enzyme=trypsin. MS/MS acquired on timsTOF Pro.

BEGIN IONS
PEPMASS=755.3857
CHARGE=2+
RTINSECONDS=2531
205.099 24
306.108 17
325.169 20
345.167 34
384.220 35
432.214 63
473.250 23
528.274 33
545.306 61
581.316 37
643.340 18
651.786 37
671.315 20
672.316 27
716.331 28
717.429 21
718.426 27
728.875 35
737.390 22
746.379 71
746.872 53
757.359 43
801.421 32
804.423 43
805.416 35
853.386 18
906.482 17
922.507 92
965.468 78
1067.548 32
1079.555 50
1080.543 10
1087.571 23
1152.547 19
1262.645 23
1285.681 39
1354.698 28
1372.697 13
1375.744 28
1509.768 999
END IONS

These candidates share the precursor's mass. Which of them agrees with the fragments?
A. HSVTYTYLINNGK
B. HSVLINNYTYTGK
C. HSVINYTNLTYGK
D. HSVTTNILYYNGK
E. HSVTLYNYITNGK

A
b and y ions matched in the spectrum: 8 for A, 3 for B, 3 for C, 3 for D and 3 for E.

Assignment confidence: firm
Peaks accounted for: precursor = 1509.768 | y8 = 922.507 | b8 = 965.468 | precursor-H2O++ = 746.379 | y4 = 432.214 | y5 = 545.306 | precursor-NH3++ = 746.872 | y7-NH3 = 804.423 | y11 = 1285.681 | b6++ = 345.167 | y5-NH3 = 528.274 | y9-H2O = 1067.548 | y12-H2O = 1354.698 | b6-H2O = 671.315 | y11++ = 643.340 | y12 = 1372.697